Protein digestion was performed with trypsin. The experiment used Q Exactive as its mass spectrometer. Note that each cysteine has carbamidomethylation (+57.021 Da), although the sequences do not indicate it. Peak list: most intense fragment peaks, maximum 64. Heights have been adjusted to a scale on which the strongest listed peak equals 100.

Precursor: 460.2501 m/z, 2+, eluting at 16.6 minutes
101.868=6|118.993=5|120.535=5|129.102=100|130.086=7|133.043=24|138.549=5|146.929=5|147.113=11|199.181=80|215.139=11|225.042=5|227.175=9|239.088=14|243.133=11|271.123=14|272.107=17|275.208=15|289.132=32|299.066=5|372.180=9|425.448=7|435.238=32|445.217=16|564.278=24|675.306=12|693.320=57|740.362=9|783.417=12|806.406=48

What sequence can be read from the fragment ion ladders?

For precursor m/z 460.2501 and charge 2+: neutral mass 918.486 Da.

For the y series, read from the C-terminus and start from water plus a proton (19.018):
y1 147.113: +128.095 = K
y2 275.208: +128.095 = K
y3 435.238: +160.030 = C(+57.02)
y4 564.278: +129.040 = E
y5 693.320: +129.042 = E
y6 806.406: +113.086 = L/I
MH+ exceeds the last y ion by 113.09, corresponding to L/I

Match: ILEECKK, calculated mass 918.484 Da. The ladders do not distinguish L from I.

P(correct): 98%
Fragment assignments:
129.102,y1-H2O+
130.086,y1-NH3+
133.043,C(cam) immonium
147.113,y1+
199.181,a2+
215.139,int(LE-CO)
227.175,b2+
243.133,int(LE)
275.208,y2+
289.132,int(CK)
435.238,y3+
564.278,y4+
675.306,y5-H2O+
693.320,y5+
806.406,y6+